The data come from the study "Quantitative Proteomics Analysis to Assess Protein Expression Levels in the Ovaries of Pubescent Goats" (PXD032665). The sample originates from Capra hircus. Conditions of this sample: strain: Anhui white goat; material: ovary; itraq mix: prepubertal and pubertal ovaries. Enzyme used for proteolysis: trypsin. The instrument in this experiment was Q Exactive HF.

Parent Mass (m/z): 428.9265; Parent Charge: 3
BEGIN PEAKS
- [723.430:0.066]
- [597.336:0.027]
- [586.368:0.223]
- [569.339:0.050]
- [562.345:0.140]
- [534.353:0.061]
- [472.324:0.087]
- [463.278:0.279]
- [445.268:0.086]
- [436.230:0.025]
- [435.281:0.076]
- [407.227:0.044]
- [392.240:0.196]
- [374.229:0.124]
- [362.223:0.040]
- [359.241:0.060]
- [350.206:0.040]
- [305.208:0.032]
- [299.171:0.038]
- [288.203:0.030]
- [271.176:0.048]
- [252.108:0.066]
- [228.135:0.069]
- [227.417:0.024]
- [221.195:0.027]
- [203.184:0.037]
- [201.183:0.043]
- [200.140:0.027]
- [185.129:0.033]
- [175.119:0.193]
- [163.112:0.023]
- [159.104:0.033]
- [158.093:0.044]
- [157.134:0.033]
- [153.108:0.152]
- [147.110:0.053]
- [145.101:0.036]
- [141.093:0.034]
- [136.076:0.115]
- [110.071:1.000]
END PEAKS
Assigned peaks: y1 = 175.119 | y2 = 288.203 | y3 = 359.241 | y4 = 472.324 | y5 = 586.368 | y6 = 723.430 | y6^2+ = 362.223 | b1 = 392.240 | b2 = 463.278 | b3 = 562.345 | b4^2+ = 350.206 | b5^2+ = 407.227 | y1-17 = 158.093 | y2-17 = 271.176 | y5-17 = 569.339 | b2-18 = 445.268 | a2 = 435.281 | a3 = 534.353 | internal LA-28 = 157.134 | internal LA = 185.129 | internal NL-28 = 200.140 | internal NL = 228.135 | internal HN = 252.108 | internal NLA = 299.171 | internal HNLA = 436.230 | imm(H) = 110.071
Matches:
1. [+304.2054]-SAVHNLALR (confidence 99%)
Modified residues: an iTRAQ 8-plex tag on the N-terminus
Molecular formula: C49[13C]7H97N18[15N]O15
Explained intensity: 80%
Cleavages seen: 8 of 8
Order taken from the database: none